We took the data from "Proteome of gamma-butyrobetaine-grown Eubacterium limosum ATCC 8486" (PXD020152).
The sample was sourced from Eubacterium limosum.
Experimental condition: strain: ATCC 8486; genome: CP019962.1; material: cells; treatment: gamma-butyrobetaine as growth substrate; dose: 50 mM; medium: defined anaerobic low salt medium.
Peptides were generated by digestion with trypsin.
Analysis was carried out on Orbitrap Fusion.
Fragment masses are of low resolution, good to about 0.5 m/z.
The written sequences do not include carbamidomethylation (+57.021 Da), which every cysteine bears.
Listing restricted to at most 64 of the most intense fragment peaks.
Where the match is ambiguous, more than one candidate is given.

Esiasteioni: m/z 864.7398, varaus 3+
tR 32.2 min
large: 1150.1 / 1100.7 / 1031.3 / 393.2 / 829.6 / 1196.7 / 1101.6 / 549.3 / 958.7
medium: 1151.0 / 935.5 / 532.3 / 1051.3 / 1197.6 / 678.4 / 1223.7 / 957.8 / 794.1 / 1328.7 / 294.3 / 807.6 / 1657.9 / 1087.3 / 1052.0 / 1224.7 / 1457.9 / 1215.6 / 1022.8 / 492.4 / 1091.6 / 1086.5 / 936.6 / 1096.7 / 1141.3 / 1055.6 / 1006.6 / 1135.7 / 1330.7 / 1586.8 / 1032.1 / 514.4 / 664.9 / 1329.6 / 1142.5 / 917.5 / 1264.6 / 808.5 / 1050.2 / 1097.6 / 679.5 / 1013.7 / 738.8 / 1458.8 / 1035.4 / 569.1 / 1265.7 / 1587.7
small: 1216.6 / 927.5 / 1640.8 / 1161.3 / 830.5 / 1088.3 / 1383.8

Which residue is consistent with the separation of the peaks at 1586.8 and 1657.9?
The gap amounts to 71.1; the matching residue is alanine (A) at residue mass 71.0.

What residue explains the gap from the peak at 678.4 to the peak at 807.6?
Peak-to-peak difference 129.2; matches glutamate (E), residue mass 129.0.

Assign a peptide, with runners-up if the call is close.
TVAEMPAEQEEIEEAQEEGVVFK
How sure: very high
Also possible: n/a

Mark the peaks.
294.3,y_2
393.2,y_3
492.4,y_4
514.4,b_5-H2O
532.3,b_5
549.3,y_5
664.9,b_12 2+
678.4,y_6
679.5,y_6 iso1
794.1,b_14 2+
807.6,y_7
808.5,y_7 iso1
829.6,b_15 2+ or b_8
917.5,y_8-H2O
935.5,y_8
936.6,y_8 iso1
957.8,b_17 2+ or b_9
1006.6,y_9
1013.7,b_18-H2O 2+
1022.8,b_18 2+
1031.3,y_18 2+
1051.3,b_19 2+
1086.5,b_10
1091.6,b_20-H2O 2+
1096.7,y_19 2+
1100.7,b_20 2+
1135.7,y_10
1141.3,b_21-H2O 2+
1150.1,b_21 2+
1161.3,y_20 2+
1196.7,y_21 2+
1215.6,b_11
1216.6,b_11 iso1
1223.7,b_22 2+
1264.6,y_11
1265.7,y_11 iso1
1328.7,b_12
1329.6,b_12 iso1
1457.9,b_13
1458.8,b_13 iso1
1586.8,b_14
1587.7,b_14 iso1
1640.8,b_15-NH3
1657.9,b_15

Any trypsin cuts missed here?
Zero missed sites.

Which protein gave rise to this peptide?
NAD(P)-binding protein (PTZ04_05920, A0ABT5UP82), residues 356 to 378 (other genes whose proteins hold it: 1).